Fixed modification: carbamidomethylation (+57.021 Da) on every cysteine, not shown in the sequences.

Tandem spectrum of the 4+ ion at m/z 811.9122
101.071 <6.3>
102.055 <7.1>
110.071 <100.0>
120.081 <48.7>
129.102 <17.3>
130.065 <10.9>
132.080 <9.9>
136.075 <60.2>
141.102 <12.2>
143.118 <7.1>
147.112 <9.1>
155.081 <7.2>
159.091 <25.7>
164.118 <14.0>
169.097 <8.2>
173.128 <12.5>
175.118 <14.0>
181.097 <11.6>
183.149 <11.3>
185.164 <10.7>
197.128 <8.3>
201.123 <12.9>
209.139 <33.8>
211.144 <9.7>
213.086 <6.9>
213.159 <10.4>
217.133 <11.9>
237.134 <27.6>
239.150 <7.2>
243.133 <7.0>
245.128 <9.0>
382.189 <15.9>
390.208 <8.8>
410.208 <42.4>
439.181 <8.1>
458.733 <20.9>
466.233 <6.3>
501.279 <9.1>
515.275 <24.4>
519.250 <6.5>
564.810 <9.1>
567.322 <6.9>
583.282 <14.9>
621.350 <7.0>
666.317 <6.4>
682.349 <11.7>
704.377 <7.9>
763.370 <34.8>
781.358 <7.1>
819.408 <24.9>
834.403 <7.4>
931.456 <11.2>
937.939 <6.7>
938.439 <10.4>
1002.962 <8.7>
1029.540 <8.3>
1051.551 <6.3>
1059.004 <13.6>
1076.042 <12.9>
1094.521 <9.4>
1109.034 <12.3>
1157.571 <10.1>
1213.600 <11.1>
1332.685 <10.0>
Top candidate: HVVRPDDPIVLEWRPPEDYPAPFETNR
Assignment confidence: almost certain, 99%
Elemental formula: C148H218N40O43 | Error: +2.9 ppm | Intensity explained: 77% | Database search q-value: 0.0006 | From protein: Uncharacterized protein (Bm5025, A0A4E9EZ23) | Location: 64-90 | Organism: Brugia malayi | Neutral mass: 3243.620 Da | Specificity: one end was not made by the enzyme
Peak identities: imm E at 102.055 | imm H at 110.071 | imm F at 120.081 | imm Y at 136.075 | internal-PA-28 at 141.102 | imm W at 159.091 | internal-PA at 169.097 | y1 at 175.118 | internal-PI-28 at 183.149 | internal-IV-28 at 185.164 | a2 at 209.139 | internal-PI at 211.144 | internal-PD at 213.086 | internal-IV at 213.159 | internal-PF-28 at 217.133 | b2 at 237.134 | internal-LE at 243.133 | internal-PF at 245.128 | y6(2+) at 382.189 | y3 at 390.208 | b7(2+) at 410.208 | internal-PPED at 439.181 | b8(2+) at 458.733 | y8(2+) at 466.233 | b9(2+) at 515.275 | y4 at 519.250 | b10(2+) at 564.810 | b11(2+) at 621.350 | y5 at 666.317 | b6 at 704.377 | y6 at 763.370 | b7 at 819.408 | y7 at 834.403 | y8 at 931.456 | y15(2+) at 937.939 | y15(2+) isotope at 938.439 | b9 at 1029.540 | y17(2+) at 1059.004 | b18(2+) at 1076.042 | y9 at 1094.521 | b19(2+) at 1157.571 | y20(2+) at 1213.600

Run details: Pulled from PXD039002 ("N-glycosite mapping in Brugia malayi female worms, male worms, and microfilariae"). Derived from Brugia malayi. Experimental condition: material: microfilariae; time: microfilariae; treatment: PNGase F deglycosylation in 18O water; extract: total tryptic peptides (no enrichment). Proteins were digested with trypsin. MS instrument: Q Exactive | fragmentation: HCD.